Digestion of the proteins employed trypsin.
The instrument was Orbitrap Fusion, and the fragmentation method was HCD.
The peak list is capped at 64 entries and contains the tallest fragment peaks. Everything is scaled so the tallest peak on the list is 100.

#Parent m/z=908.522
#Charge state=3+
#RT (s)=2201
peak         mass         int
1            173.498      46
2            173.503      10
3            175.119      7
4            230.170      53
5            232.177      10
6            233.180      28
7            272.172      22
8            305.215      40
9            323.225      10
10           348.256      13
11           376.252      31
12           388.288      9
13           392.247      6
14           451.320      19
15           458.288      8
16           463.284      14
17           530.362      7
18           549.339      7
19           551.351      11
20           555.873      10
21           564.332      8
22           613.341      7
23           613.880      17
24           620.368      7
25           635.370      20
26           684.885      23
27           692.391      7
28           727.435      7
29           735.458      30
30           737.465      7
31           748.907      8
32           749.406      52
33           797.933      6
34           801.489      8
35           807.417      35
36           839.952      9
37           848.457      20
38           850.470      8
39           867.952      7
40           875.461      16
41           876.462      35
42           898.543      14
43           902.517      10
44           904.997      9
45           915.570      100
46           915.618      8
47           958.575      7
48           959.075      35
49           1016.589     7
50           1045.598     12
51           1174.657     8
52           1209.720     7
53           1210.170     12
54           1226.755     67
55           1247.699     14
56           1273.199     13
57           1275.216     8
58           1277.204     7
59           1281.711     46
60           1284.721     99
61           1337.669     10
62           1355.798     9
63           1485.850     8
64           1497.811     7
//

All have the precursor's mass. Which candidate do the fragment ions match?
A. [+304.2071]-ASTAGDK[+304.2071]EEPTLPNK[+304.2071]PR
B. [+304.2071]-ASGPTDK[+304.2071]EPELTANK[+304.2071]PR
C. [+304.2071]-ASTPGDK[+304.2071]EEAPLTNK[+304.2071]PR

Option A: [+304.2071]-ASTAGDK[+304.2071]EEPTLPNK[+304.2071]PR.

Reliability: near certain, 99%
Marked peaks:
y1	175.119
y2	272.172
y5	915.570
y5++	458.288
y8	1226.755
y8++	613.880
y9	1355.798
y11++	959.075
y12++	1016.589
y16++	1174.657
b1	376.252
b2	463.284
b3	564.332
b4	635.370
b5	692.391
b6	807.417
b7++	620.368
b8++	684.885
b9	1497.811
b9++	749.406
b10++	797.933
b11++	848.457
b12++	904.997
b16++	1275.216
y4-NH3	801.489
y5-NH3	898.543
y8-NH3	1209.720
a1	348.256
prec-H2O+++	902.517
int. K[+304.2071]P	530.362
cleaved tag	305.215